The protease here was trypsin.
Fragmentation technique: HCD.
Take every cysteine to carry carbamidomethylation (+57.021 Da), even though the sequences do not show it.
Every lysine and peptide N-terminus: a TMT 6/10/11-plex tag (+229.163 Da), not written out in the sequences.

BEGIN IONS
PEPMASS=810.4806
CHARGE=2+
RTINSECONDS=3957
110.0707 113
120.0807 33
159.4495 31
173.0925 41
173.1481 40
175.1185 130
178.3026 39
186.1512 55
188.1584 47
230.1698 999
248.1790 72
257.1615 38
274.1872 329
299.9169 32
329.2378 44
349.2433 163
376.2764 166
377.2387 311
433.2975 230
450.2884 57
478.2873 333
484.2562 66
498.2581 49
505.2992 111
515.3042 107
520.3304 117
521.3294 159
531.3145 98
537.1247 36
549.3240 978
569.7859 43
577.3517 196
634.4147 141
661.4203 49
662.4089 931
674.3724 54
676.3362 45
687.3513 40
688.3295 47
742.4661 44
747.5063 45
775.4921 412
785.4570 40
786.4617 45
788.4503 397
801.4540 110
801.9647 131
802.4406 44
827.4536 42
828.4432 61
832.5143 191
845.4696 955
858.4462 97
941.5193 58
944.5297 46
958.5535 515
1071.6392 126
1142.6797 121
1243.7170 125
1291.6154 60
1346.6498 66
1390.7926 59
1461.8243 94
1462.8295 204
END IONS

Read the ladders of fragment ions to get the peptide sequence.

Precursor: m/z 810.4806; charge: 2+; neutral mass: 1618.947 Da.

y ladder as read from the C-terminus, with water plus a proton (19.018) as the base:
y1 376.2764: +357.2586 = K(+229.16)
y2 433.2975: +57.0211 = G
y3 520.3304: +87.0329 = S
y4 577.3517: +57.0213 = G
y6 788.4503: +211.0986 = a mass that would fit N + P
y7 845.4696: +57.0193 = G
y8 958.5535: +113.0839 = L/I
y9 1071.6392: +113.0857 = L/I
y10 1142.6797: +71.0405 = A
y11 1243.7170: +101.0373 = T
From the last y ion to the intact peptide (MH+): 376.24 = F with the terminal +229.16

b-ion ladder, read starting at the N-terminus, from a single proton (1.007):
b1 377.2387: +376.2314 = F with the terminal +229.16
b2 478.2873: +101.0486 = T
b3 549.3240: +71.0367 = A
b4 662.4089: +113.0849 = L/I
b5 775.4921: +113.0832 = L/I
b6 832.5143: +57.0222 = G

From these steps alone: FTALLG[211.0986]GSGK. Mass does not tell L from I, so L stands for either.

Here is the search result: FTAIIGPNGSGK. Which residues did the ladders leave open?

PN accounts for the 211.0986 gap (calc. 211.096).
Whole peptide: calculated 1618.945 Da, measured 1618.947.

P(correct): 0.99
Peak assignments:
intact tag 230.17
b3 549.32
y7 845.47
b4 662.41
y8 958.55
b5 775.49
y6 788.45
b2 478.29
b1 377.24
y2 433.30
y4 577.35
b6 832.51
y1 376.28
a1 349.24
a3 521.33
a4 634.41
precursor-NH3^2+ 801.96
y9 1071.64
y11 1243.72
y10 1142.68
y3 520.33
b3-H2O 531.31
y7-NH3 828.44
y8-NH3 941.52
a2 450.29
y5-NH3 674.37
y7-H2O 827.45
int(TA) 173.09
Imm-F 120.08